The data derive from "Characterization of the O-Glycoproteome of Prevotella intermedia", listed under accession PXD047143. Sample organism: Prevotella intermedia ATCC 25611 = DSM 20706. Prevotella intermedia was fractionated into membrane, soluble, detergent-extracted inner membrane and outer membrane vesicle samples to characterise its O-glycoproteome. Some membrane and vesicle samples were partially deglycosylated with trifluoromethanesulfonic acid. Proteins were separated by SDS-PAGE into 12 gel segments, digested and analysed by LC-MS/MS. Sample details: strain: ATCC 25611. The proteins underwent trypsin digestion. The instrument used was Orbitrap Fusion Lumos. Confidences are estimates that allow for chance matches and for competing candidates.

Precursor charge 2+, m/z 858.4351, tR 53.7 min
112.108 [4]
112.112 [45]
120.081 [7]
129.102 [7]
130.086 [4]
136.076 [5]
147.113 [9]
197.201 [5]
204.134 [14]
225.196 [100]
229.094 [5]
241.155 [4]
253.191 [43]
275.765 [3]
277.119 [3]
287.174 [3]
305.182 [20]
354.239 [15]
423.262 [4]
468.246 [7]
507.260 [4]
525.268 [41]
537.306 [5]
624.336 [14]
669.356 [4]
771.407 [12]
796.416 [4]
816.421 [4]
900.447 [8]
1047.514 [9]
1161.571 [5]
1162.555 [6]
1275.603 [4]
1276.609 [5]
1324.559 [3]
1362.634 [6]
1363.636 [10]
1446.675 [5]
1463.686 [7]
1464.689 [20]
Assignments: {"a1": 112.112, "Imm-F": 120.081, "y1-18": 129.102, "y1-17": 130.086, "Imm-Y": 136.076, "y1": 147.113, "y2": 204.134, "a2": 225.196, "int. NN": 229.094, "b2": 253.191, "int. FE": 277.119, "y3-18": 287.174, "y3": 305.182, "b3": 354.239, "b4-18": 423.262, "y4": 468.246, "y5-18": 507.260, "y5": 525.268, "b5-18": 537.306, "y6": 624.336, "b6": 669.356, "y7": 771.407, "b7": 816.421, "y8": 900.447, "y9": 1047.514, "y11": 1275.603, "y11 iso1": 1276.609, "y12": 1362.634, "y12 iso1": 1363.636, "y13": 1463.686}
Proposed sequence: [Delta:H(2)C(2)]-LLTSNNFEFVGYTGK
Confidence in the match: good
Not ruled out: -
Bond coverage: 12 of 14; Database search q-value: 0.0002; Order taken from the database: L1-L2